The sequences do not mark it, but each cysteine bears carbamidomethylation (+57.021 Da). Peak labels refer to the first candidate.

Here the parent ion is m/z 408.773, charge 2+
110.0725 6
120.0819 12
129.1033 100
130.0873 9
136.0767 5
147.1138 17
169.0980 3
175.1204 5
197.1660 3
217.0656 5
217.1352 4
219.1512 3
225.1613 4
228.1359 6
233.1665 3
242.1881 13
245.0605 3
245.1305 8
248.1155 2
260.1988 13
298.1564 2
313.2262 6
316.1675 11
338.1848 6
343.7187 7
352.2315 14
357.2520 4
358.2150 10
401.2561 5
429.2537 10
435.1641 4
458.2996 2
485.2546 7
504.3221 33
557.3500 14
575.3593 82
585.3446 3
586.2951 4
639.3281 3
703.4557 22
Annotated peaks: [(147.1138, "y1"), (260.1988, "y2"), (504.3221, "y4"), (575.3593, "y5"), (703.4557, "y6"), (352.2315, "y6²⁺"), (242.1881, "b2"), (313.2262, "b3"), (557.3500, "b5"), (129.1033, "y1-H2O"), (130.0873, "y1-NH3"), (343.7187, "y6-NH3²⁺"), (225.1613, "b2-NH3"), (169.0980, "internal-AP"), (217.1352, "internal-PF-CO"), (245.1305, "internal-PF"), (316.1675, "internal-APF"), (358.2150, "internal-PFL"), (429.2537, "internal-APFL"), (120.0819, "immonium F")]
Top candidate: LKAPFLK
Probability correct: 0.98
Close rivals: nothing close
Formula: C41H69N9O8
Monoisotopic mass: 815.5269 Da
Intensity explained: 83%
Protein match: Protein DBF4 homolog B (DBF4B, Q8NFT6)
Measured neutral mass: 815.531 Da
Residues the ladder does not order: P4-F5

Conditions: The sample under study is from Homo sapiens. Enzymatic digestion was performed using trypsin. Fragmentation technique: HCD.